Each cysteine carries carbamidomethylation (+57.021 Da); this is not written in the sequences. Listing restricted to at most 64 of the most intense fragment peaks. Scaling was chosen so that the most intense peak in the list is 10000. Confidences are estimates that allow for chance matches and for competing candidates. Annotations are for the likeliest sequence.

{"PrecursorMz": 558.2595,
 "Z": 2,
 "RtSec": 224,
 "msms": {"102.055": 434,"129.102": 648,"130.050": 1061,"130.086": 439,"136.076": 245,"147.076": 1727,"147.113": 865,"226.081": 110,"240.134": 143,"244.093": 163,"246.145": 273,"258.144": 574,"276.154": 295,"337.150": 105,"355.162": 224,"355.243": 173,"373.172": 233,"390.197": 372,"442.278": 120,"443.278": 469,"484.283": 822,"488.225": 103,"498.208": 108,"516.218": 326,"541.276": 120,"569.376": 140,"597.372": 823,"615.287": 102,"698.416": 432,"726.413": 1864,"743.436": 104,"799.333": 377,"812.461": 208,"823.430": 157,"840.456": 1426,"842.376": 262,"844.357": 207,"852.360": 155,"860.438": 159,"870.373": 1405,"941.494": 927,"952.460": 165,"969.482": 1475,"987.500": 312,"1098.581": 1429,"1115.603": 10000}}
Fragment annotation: y1 +Q at 147.076, y2 +V at 246.145, b4 at 516.218, b7 +PDA at 799.333, b8 +A at 870.373, y1-NH3 at 130.050, b4-H2O at 498.208, b8-H2O at 852.360, a4 at 488.225, a8 at 842.376, imm Y at 136.076
Candidate peptides:
#1 YQSHPDAAVQ | very strong, 99%
PTMs: none | Chemical formula: C48H70N14O17 | Calculated mass: 1114.5043 Da | Mass error: +0.1 ppm | Matched intensity: 19% | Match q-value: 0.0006 | Measured neutral mass: 1114.504 Da | Residues the ladder does not order: Y1-H4, P5-A7
Further peaks fit a co-eluting peptide: RVVELENEK, 2+, precursor 558.31. Ions: y1 at 147.113, y2 at 276.154, b3 at 355.243, y3 at 390.197, b5 at 597.372, b6 at 726.413, b7 at 840.456, y7 at 860.438

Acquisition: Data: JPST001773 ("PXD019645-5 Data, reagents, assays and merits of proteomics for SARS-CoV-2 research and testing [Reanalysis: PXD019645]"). Digested with trypsin. Instrument used: Orbitrap Fusion Lumos.